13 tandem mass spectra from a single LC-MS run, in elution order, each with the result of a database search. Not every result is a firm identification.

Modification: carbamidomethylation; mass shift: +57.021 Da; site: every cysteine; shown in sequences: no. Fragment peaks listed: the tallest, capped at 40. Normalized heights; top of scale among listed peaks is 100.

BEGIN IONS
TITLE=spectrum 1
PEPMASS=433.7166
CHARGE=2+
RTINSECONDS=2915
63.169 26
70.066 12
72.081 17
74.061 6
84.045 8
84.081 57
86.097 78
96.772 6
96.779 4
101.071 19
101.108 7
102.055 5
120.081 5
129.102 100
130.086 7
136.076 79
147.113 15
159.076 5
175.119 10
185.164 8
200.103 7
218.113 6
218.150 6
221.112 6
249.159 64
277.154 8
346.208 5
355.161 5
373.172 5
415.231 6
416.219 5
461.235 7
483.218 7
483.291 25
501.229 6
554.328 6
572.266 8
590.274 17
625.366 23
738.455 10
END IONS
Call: YIEDKQA (secure, 98%)
Molecular formula: C38H59N9O14
Cleavages seen: 4 of 6
Order taken from the database: Y1-I2, Q6-A7
Ion assignments: y2 = 218.113; y3 = 346.208; y4 = 461.235; y5 = 590.274; b2 = 277.154; y2-H2O = 200.103; y5-H2O = 572.266; a2 = 249.159; internal-EDK-H2O = 355.161; internal-EDK = 373.172; internal-EDKQ = 501.229; imm(E-H2O) = 84.045; imm(K-NH3) = 84.081; imm(L/I) = 86.097; imm(Q) = 101.071; imm(K) = 101.108; imm(E) = 102.055; imm(Y) = 136.076
Likely also present: KLAAPPAAK (2+), giving y1 = 147.113; y2 = 218.150; y5 = 483.291; y6 = 554.328; y7 = 625.366; y8 = 738.455

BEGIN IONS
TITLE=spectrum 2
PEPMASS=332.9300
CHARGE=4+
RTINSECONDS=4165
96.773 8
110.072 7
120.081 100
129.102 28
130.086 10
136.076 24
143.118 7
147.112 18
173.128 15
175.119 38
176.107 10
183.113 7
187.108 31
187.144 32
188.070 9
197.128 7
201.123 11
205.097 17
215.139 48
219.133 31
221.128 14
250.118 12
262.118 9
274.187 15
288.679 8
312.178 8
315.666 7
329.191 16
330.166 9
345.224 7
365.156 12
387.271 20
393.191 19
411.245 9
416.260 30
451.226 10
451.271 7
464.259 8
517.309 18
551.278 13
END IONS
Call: IKDDVVTM(+15.99)VHR (probable, 90%)
Molecular formula: C56H97N17O18S
Cleavages seen: 4 of 10
Order taken from the database: I1-V6, T7-M8
Ion assignments: y1 = 175.119; y2 = 312.178; y3 = 411.245; y5²⁺ = 330.166; b8-NH3²⁺ = 451.226; imm(H) = 110.072

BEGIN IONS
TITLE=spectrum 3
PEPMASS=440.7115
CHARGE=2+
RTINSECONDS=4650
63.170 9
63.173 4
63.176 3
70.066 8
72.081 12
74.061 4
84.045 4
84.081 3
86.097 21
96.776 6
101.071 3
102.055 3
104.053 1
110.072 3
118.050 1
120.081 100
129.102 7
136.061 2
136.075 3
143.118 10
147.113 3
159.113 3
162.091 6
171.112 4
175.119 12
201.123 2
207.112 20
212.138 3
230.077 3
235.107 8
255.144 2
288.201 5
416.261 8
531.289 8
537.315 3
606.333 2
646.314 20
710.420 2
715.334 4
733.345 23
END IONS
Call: FSDDQLR (secure, 99%)
Molecular formula: C37H57N11O14
Cleavages seen: 6 of 6
Order taken from the database: none
Ion assignments: y1 = 175.119; y2 = 288.201; y3 = 416.261; y4 = 531.289; y5 = 646.314; y6 = 733.345; b2 = 235.107; y6-H2O = 715.334; a2 = 207.112; imm(Q-NH3) = 84.045; imm(L/I) = 86.097; imm(Q) = 101.071; imm(F) = 120.081

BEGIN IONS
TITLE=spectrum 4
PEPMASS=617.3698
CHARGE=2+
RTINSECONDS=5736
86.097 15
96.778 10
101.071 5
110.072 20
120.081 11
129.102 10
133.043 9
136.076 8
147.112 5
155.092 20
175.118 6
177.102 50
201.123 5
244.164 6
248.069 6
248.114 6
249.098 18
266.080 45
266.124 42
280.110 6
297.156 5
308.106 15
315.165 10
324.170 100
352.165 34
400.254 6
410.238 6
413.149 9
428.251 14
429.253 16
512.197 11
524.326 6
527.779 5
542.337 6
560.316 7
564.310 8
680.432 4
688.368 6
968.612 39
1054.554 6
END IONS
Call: HQPTVVVLAAAK (uncertain, 60%)
Ion assignments: y1 = 147.112; y10 = 968.612; b2 = 266.124; y1-H2O = 129.102; y2-NH3 = 201.123; b2-H2O = 248.114; b2-NH3 = 249.098; b8-NH3²⁺ = 429.253; imm(L/I) = 86.097; imm(Q) = 101.071; imm(H) = 110.072

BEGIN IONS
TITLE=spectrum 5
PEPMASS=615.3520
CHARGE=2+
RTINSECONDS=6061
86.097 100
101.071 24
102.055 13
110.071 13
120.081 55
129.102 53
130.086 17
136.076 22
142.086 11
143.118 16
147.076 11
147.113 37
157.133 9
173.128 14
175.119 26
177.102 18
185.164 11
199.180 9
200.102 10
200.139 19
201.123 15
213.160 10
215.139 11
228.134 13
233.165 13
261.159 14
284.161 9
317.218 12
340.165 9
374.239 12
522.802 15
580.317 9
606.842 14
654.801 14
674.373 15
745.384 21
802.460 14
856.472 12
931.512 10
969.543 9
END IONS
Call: FLVQRPDGGIK (probable, 90%)
Molecular formula: C56H92N16O15
Cleavages seen: 4 of 10
Order taken from the database: F1-L2, V3-D7, G9-I10
Ion assignments: y1 = 147.113; y3 = 317.218; y4 = 374.239; y9 = 969.543; b2 = 261.159; b7 = 856.472; y1-H2O = 129.102; y1-NH3 = 130.086; a2 = 233.165; parent-NH3²⁺ = 606.842; internal-GGI = 228.134; imm(L/I) = 86.097; imm(Q) = 101.071; imm(F) = 120.081

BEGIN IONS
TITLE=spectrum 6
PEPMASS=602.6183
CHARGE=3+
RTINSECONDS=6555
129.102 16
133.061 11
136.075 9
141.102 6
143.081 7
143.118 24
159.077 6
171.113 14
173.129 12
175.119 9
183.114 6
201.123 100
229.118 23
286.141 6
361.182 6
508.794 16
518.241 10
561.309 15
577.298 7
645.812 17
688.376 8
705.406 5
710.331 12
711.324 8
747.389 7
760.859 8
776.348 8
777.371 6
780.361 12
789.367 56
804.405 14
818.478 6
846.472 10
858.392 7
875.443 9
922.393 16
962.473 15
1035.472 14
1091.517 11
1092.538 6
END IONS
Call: DLGTEAQESAGWGSNRK (secure, 99%)
Molecular formula: C74H116N24O29
Cleavages seen: 10 of 16
Order taken from the database: D1-L2, A6-Q7, G13-K17
Ion assignments: y5 = 561.309; y6 = 747.389; y7 = 804.405; y8 = 875.443; y9 = 962.473; y10 = 1091.517; y12²⁺ = 645.812; y13²⁺ = 710.331; y14²⁺ = 760.859; y15²⁺ = 789.367; b2 = 229.118; b3 = 286.141; y1-H2O = 129.102; y15-H2O²⁺ = 780.361; a2 = 201.123; internal-LG-CO = 143.118; internal-GT = 159.077; internal-LG = 171.113

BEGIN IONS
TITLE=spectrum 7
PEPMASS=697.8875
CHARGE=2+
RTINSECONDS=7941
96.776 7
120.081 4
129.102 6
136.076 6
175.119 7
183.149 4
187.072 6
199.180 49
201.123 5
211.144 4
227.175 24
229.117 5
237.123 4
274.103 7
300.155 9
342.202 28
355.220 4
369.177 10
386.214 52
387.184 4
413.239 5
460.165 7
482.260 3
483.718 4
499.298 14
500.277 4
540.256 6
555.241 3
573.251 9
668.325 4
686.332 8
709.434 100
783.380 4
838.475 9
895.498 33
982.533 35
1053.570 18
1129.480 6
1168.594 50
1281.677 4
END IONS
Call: ILDASGEPILPNR (secure, 99%)
Molecular formula: C61H103N17O20
Cleavages seen: 11 of 12
Order taken from the database: P11-N12
Ion assignments: y1 = 175.119; y3 = 386.214; y4 = 499.298; y6 = 709.434; y6²⁺ = 355.220; y7 = 838.475; y8 = 895.498; y9 = 982.533; y10 = 1053.570; y11 = 1168.594; y12 = 1281.677; b2 = 227.175; b3 = 342.202; b4 = 413.239; b7 = 686.332; b8 = 783.380; b5-H2O = 482.260; b7-H2O = 668.325; a2 = 199.180; internal-PI-CO = 183.149; internal-DA = 187.072; internal-LD-CO = 201.123; internal-PI = 211.144; internal-LD = 229.117; internal-DAS = 274.103; internal-LDA = 300.155; internal-LDAS = 387.184

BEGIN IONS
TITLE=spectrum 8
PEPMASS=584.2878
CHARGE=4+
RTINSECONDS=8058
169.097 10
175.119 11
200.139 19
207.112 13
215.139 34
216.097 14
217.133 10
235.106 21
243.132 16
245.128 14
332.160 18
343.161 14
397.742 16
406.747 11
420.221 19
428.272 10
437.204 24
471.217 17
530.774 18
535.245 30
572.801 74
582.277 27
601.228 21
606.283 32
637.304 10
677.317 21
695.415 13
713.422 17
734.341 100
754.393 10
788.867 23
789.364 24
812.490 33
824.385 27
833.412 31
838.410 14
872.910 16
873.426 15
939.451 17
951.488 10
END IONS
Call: ELAYLPAGEMDPHGVPNDRPR (probable, 90%)
Molecular formula: C101H156N30O32S
Cleavages seen: 8 of 20
Order taken from the database: E1-L2, A3-L5, G8-D11, P12-V15, P16-D18, R19-P20
Ion assignments: y1 = 175.119; y3 = 428.272; y6 = 754.393; y10²⁺ = 572.801; y14²⁺ = 788.867; y15²⁺ = 824.385; y16²⁺ = 872.910; y16³⁺ = 582.277; b2 = 243.132; a2 = 215.139; internal-PAGEMD = 601.228; y14²⁺ iso1 = 789.364

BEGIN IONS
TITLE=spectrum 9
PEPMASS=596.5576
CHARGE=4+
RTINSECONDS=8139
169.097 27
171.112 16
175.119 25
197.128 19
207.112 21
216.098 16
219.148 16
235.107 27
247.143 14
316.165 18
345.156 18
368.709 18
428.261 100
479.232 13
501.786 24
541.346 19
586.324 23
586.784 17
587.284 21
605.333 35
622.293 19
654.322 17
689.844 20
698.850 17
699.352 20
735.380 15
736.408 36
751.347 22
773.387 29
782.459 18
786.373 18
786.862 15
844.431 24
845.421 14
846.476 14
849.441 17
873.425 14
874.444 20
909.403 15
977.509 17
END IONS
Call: KSVHEPM(+15.99)QTGITAIDAM(+15.99)IPVGR (uncertain, 60%)
Ion assignments: y1 = 175.119; y4 = 428.261; y5 = 541.346; y8 = 874.444; b13²⁺ = 698.850; y16-H2O²⁺ = 844.431; b12-H2O²⁺ = 654.322; b13-H2O²⁺ = 689.844; b13²⁺ iso1 = 699.352

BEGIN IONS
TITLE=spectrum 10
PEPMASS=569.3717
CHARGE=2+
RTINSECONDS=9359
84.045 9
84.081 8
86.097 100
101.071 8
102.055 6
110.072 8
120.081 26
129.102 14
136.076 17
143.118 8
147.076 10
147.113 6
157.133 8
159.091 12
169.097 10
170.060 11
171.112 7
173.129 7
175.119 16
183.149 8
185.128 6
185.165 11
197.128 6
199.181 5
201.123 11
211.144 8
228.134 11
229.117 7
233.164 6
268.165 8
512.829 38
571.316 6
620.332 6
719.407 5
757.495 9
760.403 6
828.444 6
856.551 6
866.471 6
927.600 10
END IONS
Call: IPAVLELVKR (secure, 99%)
Molecular formula: C53H96N14O13
Cleavages seen: 5 of 9
Order taken from the database: L5-K9
Ion assignments: y1 = 175.119; y6 = 757.495; y7 = 856.551; y8 = 927.600; y9²⁺ = 512.829; b2 = 211.144; a2 = 183.149; internal-AV-CO = 143.118; internal-PA = 169.097; internal-AV = 171.112; internal-PAV = 268.165; imm(E-H2O) = 84.045; imm(K-NH3) = 84.081; imm(L/I) = 86.097; imm(E) = 102.055

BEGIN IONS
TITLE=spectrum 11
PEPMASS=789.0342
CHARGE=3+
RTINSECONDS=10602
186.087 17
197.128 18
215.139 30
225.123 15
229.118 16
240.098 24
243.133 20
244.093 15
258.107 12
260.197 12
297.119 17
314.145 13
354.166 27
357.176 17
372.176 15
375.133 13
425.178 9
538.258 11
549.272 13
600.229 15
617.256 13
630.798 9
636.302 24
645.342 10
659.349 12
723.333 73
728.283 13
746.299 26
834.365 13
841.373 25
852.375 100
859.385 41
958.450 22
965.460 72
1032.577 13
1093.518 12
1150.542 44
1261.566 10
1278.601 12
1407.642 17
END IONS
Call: ELEMDQIVEQGQLESSCEIK (secure, 99%)
Molecular formula: C97H161N25O39S2
Cleavages seen: 14 of 19
Order taken from the database: E1-L2, M4-Q6, C17-E18, I19-K20
Ion assignments: y2 = 260.197; y4 = 549.272; y5 = 636.302; y6 = 723.333; y7 = 852.375; y8 = 965.460; y9 = 1093.518; y10 = 1150.542; y11 = 1278.601; y12 = 1407.642; b2 = 243.133; b3 = 372.176; b6 = 746.299; b7 = 859.385; b8 = 958.450; y7-H2O = 834.365; y9-H2O²⁺ = 538.258; y11-NH3 = 1261.566; y11-H2O²⁺ = 630.798; b2-H2O = 225.123; b3-H2O = 354.166; b5-H2O = 600.229; b7-H2O = 841.373; a2 = 215.139; internal-QG = 186.087; internal-VE = 229.118; internal-EQ-H2O = 240.098; internal-DQ = 244.093; internal-EQ = 258.107; internal-QGQ = 314.145; internal-DQI = 357.176; internal-MDQ = 375.133

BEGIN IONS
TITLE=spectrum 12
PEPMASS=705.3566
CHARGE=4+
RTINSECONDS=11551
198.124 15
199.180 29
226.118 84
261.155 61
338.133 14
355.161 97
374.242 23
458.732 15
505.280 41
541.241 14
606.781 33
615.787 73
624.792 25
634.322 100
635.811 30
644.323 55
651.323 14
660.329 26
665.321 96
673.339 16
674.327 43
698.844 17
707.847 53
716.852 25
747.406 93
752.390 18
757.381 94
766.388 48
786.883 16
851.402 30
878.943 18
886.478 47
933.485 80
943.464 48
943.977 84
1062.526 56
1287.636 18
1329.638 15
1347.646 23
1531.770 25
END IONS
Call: AIPNTHLVMHGSSSVPQEWLEMINK (probable, 90%)
Molecular formula: C124H196N34O37S2
Cleavages seen: 8 of 24
Order taken from the database: A1-S13, P16-Q17, W19-E21, N24-K25
Ion assignments: y2 = 261.155; y3 = 374.242; y4 = 505.280; y7 = 933.485; y8 = 1062.526; y10 = 1287.636; y10²⁺ = 644.323; b13²⁺ = 673.339; b14²⁺ = 716.852; b15 = 1531.770; b15²⁺ = 766.388; b17²⁺ = 878.943; b18²⁺ = 943.464; y7-NH3²⁺ = 458.732; y10-NH3²⁺ = 635.811; b14-H2O²⁺ = 707.847; b15-H2O²⁺ = 757.381; internal-PQ-CO = 198.124; internal-PQ = 226.118; internal-PQE = 355.161; internal-PQEW = 541.241

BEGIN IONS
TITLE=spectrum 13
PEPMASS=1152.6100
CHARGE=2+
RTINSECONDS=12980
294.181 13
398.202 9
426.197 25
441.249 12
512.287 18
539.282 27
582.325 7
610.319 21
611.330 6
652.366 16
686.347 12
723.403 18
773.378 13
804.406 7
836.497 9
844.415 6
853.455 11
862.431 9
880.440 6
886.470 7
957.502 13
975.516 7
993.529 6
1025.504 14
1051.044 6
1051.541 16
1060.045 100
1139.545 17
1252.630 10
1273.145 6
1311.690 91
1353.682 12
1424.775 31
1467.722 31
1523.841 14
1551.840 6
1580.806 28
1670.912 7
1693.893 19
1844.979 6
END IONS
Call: TSSLASSFVLPSGIALSPEGLDR (probable, 90%)
Molecular formula: C101H166N26O35
Cleavages seen: 9 of 22
Order taken from the database: T1-S7, P11-I14, P18-E19, G20-R23
Ion assignments: y6 = 686.347; y7 = 773.378; y8 = 886.470; y9 = 957.502; y13 = 1311.690; y14 = 1424.775; y15 = 1523.841; y16 = 1670.912; b9 = 880.440; b10 = 993.529; b19 = 1844.979; b9-H2O = 862.431; b10-H2O = 975.516
Likely also present: ALPDGGVIINTLNGDQNVAFFK (2+), giving y2 = 294.181; y3 = 441.249; y4 = 512.287; b7 = 610.319; b8 = 723.403; y7 = 853.455; y9 = 1025.504; y10 = 1139.545; y11 = 1252.630; y12 = 1353.682; y13 = 1467.722; y14 = 1580.806; y15 = 1693.893

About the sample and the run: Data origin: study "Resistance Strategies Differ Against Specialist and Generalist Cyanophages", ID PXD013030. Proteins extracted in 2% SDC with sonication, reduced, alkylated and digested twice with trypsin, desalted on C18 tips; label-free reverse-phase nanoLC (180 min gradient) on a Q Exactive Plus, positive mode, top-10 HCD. Conditions of this sample: organism: Synechococcus; treatment: cyanophage infection. Proteolytic enzyme: trypsin. The fragments were produced by HCD.